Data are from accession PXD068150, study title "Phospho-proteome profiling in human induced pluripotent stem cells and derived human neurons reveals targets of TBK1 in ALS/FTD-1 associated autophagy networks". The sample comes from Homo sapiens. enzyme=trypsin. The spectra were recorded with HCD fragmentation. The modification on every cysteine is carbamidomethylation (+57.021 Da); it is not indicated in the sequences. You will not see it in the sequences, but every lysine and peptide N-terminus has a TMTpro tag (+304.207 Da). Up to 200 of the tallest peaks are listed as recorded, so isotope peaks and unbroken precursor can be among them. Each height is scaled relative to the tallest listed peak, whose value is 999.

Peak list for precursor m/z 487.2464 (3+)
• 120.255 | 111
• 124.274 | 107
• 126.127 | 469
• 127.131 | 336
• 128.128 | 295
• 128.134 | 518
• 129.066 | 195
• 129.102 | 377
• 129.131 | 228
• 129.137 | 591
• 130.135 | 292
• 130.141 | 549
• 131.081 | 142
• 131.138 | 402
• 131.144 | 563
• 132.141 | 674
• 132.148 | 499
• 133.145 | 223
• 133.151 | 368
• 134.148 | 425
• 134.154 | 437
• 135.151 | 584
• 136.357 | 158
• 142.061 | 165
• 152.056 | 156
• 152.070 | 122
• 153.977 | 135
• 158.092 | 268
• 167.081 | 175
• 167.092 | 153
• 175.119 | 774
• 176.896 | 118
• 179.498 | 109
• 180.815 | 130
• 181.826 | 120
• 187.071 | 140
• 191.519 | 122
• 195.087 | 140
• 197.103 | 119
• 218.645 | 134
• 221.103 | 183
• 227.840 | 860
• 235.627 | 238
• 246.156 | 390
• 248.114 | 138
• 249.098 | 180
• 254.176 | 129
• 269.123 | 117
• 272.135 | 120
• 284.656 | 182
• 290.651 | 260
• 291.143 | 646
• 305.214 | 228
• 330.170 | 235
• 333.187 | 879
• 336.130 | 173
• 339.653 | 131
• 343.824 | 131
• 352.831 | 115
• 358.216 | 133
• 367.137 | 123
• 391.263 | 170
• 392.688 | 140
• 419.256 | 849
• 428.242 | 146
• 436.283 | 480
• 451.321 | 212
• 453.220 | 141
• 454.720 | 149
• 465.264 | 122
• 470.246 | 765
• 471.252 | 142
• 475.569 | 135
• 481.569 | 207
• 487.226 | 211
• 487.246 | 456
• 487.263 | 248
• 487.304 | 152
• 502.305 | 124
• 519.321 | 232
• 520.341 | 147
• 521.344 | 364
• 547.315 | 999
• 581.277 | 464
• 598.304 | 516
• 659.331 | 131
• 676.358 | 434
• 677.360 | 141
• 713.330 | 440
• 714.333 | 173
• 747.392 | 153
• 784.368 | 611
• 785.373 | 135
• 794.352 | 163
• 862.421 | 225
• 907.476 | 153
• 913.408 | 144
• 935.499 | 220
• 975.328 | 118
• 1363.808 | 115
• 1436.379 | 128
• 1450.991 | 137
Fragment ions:
* 175.119 = y1
* 246.156 = y2
* 333.187 = y3
* 470.246 = y4
* 235.627 = y4²⁺
* 598.304 = y5
* 713.330 = y6
* 784.368 = y7
* 392.688 = y7²⁺
* 913.408 = y8
* 419.256 = b1
* 547.315 = b2
* 676.358 = b3
* 747.392 = b4
* 862.421 = b5
* 158.092 = y1-NH3
* 453.220 = y4-NH3
* 581.277 = y5-NH3
* 290.651 = y5-H2O²⁺
* 291.143 = y5-NH3²⁺
* 659.331 = b3-NH3
* 391.263 = a1
* 519.321 = a2
* 481.569 = precursor-NH3³⁺
* 487.246 = precursor³⁺
* 187.071 = int. AD
* 305.214 = cleaved tag
* 126.127 = tag reporter
* 127.131 = tag reporter
* 128.128 = tag reporter
* 128.134 = tag reporter
* 129.131 = tag reporter
* 129.137 = tag reporter
* 130.135 = tag reporter
* 130.141 = tag reporter
* 131.138 = tag reporter
* 131.144 = tag reporter
* 132.141 = tag reporter
* 132.148 = tag reporter
* 133.145 = tag reporter
* 133.151 = tag reporter
* 134.148 = tag reporter
* 134.154 = tag reporter
* 135.151 = tag reporter
* 471.252 = y4+i
* 677.360 = b3+i
* 714.333 = y6+i
* 785.373 = y7+i
Putative IDs:
1. NQEADQHSAR (0.99)
Modified residues: only the fixed ones
Monoisotopic mass: 1458.7136 Da
Mass error: +2.6 ppm
Share of listed intensity explained: 67%
Source protein: Brefeldin A-inhibited guanine nucleotide-exchange protein 3 (ARFGEF3, Q5TH69)
Protein positions: 665-674
Taxon: Homo sapiens
Observed mass: 1458.717 Da